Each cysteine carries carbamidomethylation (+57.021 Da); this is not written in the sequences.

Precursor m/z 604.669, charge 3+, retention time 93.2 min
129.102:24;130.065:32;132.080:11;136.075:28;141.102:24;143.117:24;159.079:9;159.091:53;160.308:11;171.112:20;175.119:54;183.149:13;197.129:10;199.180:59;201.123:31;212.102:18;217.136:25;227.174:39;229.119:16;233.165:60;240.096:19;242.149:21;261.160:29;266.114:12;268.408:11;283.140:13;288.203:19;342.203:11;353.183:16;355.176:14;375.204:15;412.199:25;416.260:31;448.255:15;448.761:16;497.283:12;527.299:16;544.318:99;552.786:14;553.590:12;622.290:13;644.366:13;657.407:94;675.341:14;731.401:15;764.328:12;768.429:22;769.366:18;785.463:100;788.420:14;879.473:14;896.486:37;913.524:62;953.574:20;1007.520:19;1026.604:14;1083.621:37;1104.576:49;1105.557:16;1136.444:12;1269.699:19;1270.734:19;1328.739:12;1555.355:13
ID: FLNPAWGLQQLQQLR
Confidence: secure
Could also be: none in contention
Formula: C84H130N24O21 | Intensity explained: 56% | Backbone bonds with an ion: 12 of 14 | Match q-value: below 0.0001 | Precursor neutral mass: 1810.985 Da
Peak annotations: 785.463 -> y6, 544.318 -> y4, 657.407 -> y5, 913.524 -> y7, 233.165 -> a2, 175.119 -> y1, 159.091 -> imm W, 896.486 -> y7-NH3, 1083.621 -> y9, 416.260 -> y3, 261.160 -> b2, 412.199 -> internal-PAWG, 143.117 -> internal-GL-CO, 768.429 -> y6-NH3, 242.149 -> internal-LQ, 171.112 -> internal-GL, 288.203 -> y2, 1269.699 -> y10, 212.102 -> internal-NP, 769.366 -> b7-NH3, 527.299 -> y4-NH3, 375.204 -> b3, 355.176 -> internal-PAW, 1026.604 -> y8, 283.140 -> internal-NPA

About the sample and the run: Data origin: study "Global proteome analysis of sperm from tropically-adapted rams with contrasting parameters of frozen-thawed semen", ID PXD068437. Organism of origin: Ovis aries. Experimental condition: strain: hair sheep. Proteins were cut into peptides with trypsin. Note that the instrument was Q Exactive Plus.